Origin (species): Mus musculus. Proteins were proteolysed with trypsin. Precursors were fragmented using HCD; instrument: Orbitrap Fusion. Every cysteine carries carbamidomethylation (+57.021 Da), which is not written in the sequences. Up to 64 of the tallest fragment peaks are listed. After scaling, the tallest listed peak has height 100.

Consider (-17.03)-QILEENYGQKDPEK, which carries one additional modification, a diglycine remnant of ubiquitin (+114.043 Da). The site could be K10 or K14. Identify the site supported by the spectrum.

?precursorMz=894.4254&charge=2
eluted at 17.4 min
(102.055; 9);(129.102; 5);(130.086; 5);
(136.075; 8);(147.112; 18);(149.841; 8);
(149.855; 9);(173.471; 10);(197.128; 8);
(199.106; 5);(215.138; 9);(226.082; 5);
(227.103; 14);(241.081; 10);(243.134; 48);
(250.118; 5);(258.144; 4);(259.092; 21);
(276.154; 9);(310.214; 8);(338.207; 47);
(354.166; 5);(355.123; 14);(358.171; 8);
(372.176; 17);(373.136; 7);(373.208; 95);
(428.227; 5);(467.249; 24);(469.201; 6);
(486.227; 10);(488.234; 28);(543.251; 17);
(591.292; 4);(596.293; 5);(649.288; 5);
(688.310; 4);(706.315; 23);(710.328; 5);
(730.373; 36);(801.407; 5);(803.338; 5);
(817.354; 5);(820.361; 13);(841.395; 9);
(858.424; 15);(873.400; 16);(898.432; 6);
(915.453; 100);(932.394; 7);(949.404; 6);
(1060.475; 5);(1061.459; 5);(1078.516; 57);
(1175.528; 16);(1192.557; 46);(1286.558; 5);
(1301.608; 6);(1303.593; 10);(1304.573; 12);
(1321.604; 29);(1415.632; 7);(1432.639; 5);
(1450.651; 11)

site: K10 | peptide: (-17.03)-QILEENYGQK(+114.04)DPEK. Agreement with y1+ at 147.112, y3+ at 373.208 and y4+ at 488.234 is found for K10 but not for K14.

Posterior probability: 0.99
Identified fragments: {"y1+": 147.112, "y2+": 276.154, "y3+": 373.208, "y4+": 488.234, "y5+": 730.373, "y6+": 858.424, "y7+": 915.453, "y8+": 1078.516, "y9+": 1192.557, "y10+": 1321.604, "y11+": 1450.651, "b3+": 338.207, "b4+": 467.249, "b5+": 596.293, "b6+": 710.328, "b7+": 873.400, "b11+": 1415.632, "y1-H2O+": 129.102, "y1-NH3+": 130.086, "y2-H2O+": 258.144, "y6-NH3+": 841.395, "y7-NH3+": 898.432, "y9-NH3+": 1175.528, "y10-H2O+": 1303.593, "y10-NH3+": 1304.573, "y11-H2O+": 1432.639, "a2+": 197.128, "a3+": 310.214, "PE-CO internal": 199.106, "LE-CO internal": 215.138, "PE internal": 227.103, "EE-H2O internal": 241.081, "LE internal": 243.134, "EE internal": 259.092, "LEE-H2O internal": 354.166, "EEN-H2O internal": 355.123, "K(+114.04)D internal": 358.171, "LEE internal": 372.176, "EEN internal": 373.136, "GQK(+114.04) internal": 428.227, "QK(+114.04)D internal": 486.227, "GQK(+114.04)D internal": 543.251, "YGQK(+114.04) internal": 591.292, "imm. E": 102.055, "imm. Y": 136.075}